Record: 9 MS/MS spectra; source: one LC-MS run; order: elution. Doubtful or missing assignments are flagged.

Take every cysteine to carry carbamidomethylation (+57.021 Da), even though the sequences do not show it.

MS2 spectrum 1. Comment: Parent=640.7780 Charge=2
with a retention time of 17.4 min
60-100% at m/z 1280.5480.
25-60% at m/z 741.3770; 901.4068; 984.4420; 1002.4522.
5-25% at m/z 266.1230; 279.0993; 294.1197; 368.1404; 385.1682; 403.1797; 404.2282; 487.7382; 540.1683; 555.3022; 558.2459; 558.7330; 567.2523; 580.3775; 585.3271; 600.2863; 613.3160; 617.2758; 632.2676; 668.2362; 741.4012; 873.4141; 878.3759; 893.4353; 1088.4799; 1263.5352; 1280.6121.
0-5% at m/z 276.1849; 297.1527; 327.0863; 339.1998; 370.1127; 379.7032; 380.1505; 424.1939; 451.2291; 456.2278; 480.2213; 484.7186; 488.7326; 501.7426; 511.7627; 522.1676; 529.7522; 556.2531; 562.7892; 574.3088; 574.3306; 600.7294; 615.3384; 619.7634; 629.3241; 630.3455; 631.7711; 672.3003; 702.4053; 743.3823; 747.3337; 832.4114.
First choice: HQHPLQCTME
Estimated confidence: 0.99
Mods: only the fixed ones | Bond coverage: 7 of 9 | Organism: Caulobacter vibrioides | Cleavage: one end was not made by the enzyme | Order not shown by the fragments: H1-Q2, P4-L5
Fragment assignments: 266.1230 (b2+), 279.0993 (y2+), 339.1998 (internal PLQ), 380.1505 (y3+), 385.1682 (b3-H2O+), 403.1797 (b3+), 522.1676 (y4-H2O+), 558.2459 (b9-H2O++), 558.7330 (b9-NH3++), 567.2523 (b9++), 585.3271 (a5+), 613.3160 (b5+), 631.7711 (prec-H2O++), 632.2676 (prec-NH3++), 668.2362 (y5+), 741.3770 (b6+), 873.4141 (a7+), 878.3759 (y7+), 901.4068 (b7+), 984.4420 (b8-H2O+), 1002.4522 (b8+), 1280.5480 (prec+)

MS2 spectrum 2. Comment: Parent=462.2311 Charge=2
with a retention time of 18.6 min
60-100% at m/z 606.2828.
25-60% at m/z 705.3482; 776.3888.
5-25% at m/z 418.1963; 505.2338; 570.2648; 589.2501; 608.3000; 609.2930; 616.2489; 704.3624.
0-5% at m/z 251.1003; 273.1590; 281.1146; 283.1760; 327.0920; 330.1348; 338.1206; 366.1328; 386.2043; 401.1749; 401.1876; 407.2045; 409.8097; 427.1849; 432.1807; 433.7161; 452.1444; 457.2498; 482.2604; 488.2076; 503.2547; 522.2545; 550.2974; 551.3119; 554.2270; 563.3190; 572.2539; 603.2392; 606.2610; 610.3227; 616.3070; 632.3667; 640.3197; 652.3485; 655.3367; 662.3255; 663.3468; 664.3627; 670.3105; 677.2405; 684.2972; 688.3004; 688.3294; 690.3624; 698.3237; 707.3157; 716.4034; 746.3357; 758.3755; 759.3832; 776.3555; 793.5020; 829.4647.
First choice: FAVTSQN(+0.98)R
Estimated confidence: 0.75
Alternatives: FAVTSQ(+0.98)NR (confidence 0.25)
Too few site-determining ions to place the modification firmly.
Organism: Caulobacter vibrioides
Fragment assignments (first sequence): 401.1749 (y3-NH3+), 418.1963 (y3+), 488.2076 (y4-NH3+), 505.2338 (y4+), 589.2501 (y5-NH3+), 606.2828 (y5+), 616.3070 (b6-H2O+), 688.3294 (y6-NH3+), 705.3482 (y6+), 758.3755 (y7-H2O+), 776.3888 (y7+)

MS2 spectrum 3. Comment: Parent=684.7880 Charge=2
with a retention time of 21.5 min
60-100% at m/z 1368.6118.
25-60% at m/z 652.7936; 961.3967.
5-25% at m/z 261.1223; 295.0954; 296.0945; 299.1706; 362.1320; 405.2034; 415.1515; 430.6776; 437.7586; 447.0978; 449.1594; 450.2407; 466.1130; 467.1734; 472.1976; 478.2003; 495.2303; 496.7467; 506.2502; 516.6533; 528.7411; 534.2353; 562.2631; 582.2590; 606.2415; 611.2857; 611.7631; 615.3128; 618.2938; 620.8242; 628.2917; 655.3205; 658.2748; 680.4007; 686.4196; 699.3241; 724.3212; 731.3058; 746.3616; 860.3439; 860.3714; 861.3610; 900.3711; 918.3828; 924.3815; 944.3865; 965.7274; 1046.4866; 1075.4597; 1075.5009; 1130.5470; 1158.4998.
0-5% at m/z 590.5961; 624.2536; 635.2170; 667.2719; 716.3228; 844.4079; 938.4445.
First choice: HGQTASYDTLM(+15.99)E
Estimated confidence: 0.99
Mods: oxidation on M11 | Bond coverage: 6 of 11 | Organism: Caulobacter vibrioides | Cleavage: one end was not made by the enzyme | Order not shown by the fragments: H1-A5, M11-E12
Fragment assignments: 295.0954 (y2+), 430.6776 (b8++), 467.1734 (internal SYDT), 472.1976 (b9-H2O++), 478.2003 (b5-NH3+), 495.2303 (b5+), 528.7411 (b10-H2O++), 582.2590 (b6+), 606.2415 (y5-H2O+), 624.2536 (y5+), 860.3439 (b8+), 944.3865 (b9-NH3+), 961.3967 (b9+)

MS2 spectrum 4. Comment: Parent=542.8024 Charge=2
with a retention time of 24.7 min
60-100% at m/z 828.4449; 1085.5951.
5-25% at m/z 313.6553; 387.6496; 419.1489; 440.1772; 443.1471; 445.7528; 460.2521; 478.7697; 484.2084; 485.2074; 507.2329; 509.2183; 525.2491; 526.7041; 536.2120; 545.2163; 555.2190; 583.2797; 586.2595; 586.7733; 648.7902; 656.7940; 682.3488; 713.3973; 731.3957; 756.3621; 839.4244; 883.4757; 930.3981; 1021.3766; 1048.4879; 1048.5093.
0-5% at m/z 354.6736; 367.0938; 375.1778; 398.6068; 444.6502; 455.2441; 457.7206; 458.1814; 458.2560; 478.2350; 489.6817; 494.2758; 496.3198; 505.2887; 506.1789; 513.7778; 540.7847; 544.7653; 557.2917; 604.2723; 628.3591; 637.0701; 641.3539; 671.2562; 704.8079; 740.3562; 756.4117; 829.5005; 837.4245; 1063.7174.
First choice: GAKPGDDVVVK
Estimated confidence: 0.99
Mods: none | Bond coverage: 5 of 10 | Organism: Caulobacter vibrioides | Cleavage: one end was not made by the enzyme | Order not shown by the fragments: G1-A2, G5-V8, V10-K11
Fragment assignments: 478.7697 (y9++), 505.2887 (y10-H2O++), 731.3957 (y7+), 740.3562 (b8+), 828.4449 (y8+), 839.4244 (b9+)

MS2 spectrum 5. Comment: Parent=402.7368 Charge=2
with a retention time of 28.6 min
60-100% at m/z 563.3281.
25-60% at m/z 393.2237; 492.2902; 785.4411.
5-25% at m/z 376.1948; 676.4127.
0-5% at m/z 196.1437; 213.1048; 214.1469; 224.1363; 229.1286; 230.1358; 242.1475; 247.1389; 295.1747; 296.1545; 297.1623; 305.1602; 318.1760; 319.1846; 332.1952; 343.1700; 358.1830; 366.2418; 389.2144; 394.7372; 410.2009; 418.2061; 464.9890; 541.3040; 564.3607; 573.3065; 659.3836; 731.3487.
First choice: QLAVFAR
Estimated confidence: 0.99
Mods: none | Bond coverage: 4 of 6 | Cleavage: one end was not made by the enzyme | Order not shown by the fragments: F5-R7
Fragment assignments: 224.1363 (b2-H2O+), 229.1286 (y2-NH3+), 242.1475 (b2+), 295.1747 (b3-H2O+), 376.1948 (y3-NH3+), 389.2144 (internal AVFA), 393.2237 (y3+), 492.2902 (y4+), 563.3281 (y5+), 659.3836 (y6-NH3+), 676.4127 (y6+)

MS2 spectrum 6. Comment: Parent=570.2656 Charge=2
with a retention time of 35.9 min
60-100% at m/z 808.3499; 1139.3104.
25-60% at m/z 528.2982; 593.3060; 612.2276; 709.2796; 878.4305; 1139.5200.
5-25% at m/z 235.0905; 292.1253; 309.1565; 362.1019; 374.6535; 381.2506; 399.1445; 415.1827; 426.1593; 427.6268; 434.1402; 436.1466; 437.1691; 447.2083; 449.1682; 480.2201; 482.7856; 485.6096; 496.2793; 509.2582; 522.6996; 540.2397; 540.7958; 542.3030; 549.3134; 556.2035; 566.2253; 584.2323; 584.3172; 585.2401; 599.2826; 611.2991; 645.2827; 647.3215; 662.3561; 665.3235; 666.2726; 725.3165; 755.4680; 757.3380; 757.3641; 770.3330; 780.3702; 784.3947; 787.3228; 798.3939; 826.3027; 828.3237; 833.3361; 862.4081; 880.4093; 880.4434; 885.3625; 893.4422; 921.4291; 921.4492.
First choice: YFDGEPVIAE
Estimated confidence: 0.98
Mods: none | Bond coverage: 5 of 9 | Organism: Caulobacter vibrioides | Cleavage: one end was not made by the enzyme | Order not shown by the fragments: Y1-D3, G4-E5, A9-E10
Fragment assignments: 381.2506 (internal PVIA), 426.1593 (b3+), 528.2982 (y5+), 584.2323 (a5+), 612.2276 (b5+), 709.2796 (b6+), 808.3499 (b7+), 921.4291 (b8+), 1139.5200 (prec+)

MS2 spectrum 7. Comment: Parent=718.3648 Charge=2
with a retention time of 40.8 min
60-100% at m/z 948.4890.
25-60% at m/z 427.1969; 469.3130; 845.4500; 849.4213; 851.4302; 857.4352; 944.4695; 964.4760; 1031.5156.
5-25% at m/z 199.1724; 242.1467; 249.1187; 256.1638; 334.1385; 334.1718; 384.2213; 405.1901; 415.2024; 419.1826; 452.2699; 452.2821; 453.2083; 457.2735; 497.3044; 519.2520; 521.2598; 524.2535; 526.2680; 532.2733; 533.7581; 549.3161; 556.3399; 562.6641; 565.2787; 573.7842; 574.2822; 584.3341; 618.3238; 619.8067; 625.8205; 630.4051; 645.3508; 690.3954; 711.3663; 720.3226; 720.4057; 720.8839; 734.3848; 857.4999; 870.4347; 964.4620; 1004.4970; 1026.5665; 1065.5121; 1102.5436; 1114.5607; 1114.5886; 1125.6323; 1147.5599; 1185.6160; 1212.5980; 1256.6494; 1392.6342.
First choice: SVFADAGAVVVTHY
Estimated confidence: 0.65
Fragment assignments: 334.1718 (b3+), 519.2520 (y4+), 618.3238 (y5+), 845.4500 (y8+), 1031.5156 (y10+), 1102.5436 (y11+)

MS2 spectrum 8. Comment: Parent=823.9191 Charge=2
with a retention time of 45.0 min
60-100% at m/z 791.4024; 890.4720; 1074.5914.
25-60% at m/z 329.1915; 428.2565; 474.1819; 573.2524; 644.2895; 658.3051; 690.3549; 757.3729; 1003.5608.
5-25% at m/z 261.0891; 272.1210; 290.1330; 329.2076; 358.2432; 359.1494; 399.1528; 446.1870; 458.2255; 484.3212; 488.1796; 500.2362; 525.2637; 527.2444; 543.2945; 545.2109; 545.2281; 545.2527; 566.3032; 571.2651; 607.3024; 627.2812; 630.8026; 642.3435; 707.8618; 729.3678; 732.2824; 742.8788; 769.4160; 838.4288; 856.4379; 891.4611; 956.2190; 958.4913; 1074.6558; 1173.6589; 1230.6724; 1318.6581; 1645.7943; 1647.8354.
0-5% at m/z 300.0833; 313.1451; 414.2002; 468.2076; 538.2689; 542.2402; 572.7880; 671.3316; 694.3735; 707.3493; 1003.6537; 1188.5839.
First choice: VDSDGVALVTFDVPGR
Estimated confidence: 0.99
Mods: none | Bond coverage: 10 of 15 | Organism: Caulobacter vibrioides | Cleavage: one end was not made by the enzyme | Order not shown by the fragments: V1-D4, P14-R16
Fragment assignments: 272.1210 (internal DGV), 329.1915 (y3+), 399.1528 (b4-H2O+), 428.2565 (y4+), 446.1870 (a5+), 474.1819 (b5+), 543.2945 (y5+), 545.2527 (a6+), 573.2524 (b6+), 644.2895 (b7+), 690.3549 (y6+), 707.8618 (y14-H2O++), 757.3729 (b8+), 791.4024 (y7+), 838.4288 (b9-H2O+), 856.4379 (b9+), 890.4720 (y8+), 1003.5608 (y9+), 1074.5914 (y10+), 1173.6589 (y11+), 1230.6724 (y12+), 1318.6581 (b13+)

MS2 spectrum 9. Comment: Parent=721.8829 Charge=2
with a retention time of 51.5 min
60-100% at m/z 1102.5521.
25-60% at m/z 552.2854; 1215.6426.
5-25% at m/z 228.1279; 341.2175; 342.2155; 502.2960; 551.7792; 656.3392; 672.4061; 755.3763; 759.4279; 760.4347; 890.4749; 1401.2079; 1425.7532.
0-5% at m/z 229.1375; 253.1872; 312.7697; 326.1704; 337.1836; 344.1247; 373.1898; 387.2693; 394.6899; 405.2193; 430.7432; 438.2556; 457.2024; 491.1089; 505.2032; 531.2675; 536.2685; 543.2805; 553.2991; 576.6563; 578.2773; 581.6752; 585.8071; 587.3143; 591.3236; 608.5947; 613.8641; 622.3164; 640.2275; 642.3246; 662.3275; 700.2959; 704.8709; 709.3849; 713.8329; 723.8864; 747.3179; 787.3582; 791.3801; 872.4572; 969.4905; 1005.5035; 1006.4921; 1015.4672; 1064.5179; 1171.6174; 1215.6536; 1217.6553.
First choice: LNLPDMSGIDVLR
Estimated confidence: 0.99
Mods: none | Bond coverage: 8 of 12 | Organism: Caulobacter vibrioides | Cleavage: one end was not made by the enzyme | Order not shown by the fragments: L1-N2, G8-I9, V11-R13
Fragment assignments: 326.1704 (internal LPD), 341.2175 (b3+), 344.1247 (internal PDM), 387.2693 (y3+), 502.2960 (y4+), 536.2685 (b5-NH3+), 551.7792 (y10++), 553.2991 (b5+), 656.3392 (y12-H2O++), 672.4061 (y6+), 759.4279 (y7+), 872.4572 (y8-H2O+), 890.4749 (y8+), 1005.5035 (y9+), 1102.5521 (y10+), 1215.6426 (y11+)

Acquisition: Species of origin: Caulobacter vibrioides NA1000. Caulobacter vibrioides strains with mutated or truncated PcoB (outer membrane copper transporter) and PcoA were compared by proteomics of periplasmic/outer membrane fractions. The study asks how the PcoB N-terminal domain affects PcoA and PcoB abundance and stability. The peptides come from proteins digested with trypsin. Spectra were acquired on timsTOF Pro.